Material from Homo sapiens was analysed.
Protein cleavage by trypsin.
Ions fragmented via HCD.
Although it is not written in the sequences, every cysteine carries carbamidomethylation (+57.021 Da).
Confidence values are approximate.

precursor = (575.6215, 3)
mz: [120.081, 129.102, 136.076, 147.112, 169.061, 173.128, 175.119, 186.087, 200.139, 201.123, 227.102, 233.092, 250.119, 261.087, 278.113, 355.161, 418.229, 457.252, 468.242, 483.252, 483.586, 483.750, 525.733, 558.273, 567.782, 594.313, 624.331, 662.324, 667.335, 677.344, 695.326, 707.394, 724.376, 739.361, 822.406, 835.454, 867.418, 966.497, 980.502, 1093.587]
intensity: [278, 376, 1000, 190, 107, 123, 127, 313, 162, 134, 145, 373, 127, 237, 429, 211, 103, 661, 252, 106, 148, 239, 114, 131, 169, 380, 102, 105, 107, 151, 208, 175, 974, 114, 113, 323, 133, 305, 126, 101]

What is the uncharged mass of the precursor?
1723.843 Da, obtained as 3 × (m/z − 1.00728).

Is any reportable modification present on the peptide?
No reportable modification.

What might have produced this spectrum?
1. YNPEQLLQDEGYKK 0.99

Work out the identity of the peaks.
136.076 is imm. Y; 724.376 is y12(2+); 278.113 is b2; 129.102 is y1-H2O; 468.242 is internal-PEQL; 261.087 is b2-NH3; 355.161 is internal-PEQ; 147.112 is y1; 483.586 is y12(3+) isotope; 867.418 is y7; 250.119 is a2; 980.502 is y8; 739.361 is y6; 667.335 is y11-NH3(2+); 483.252 is y12(3+); 624.331 is y5; 1093.587 is y9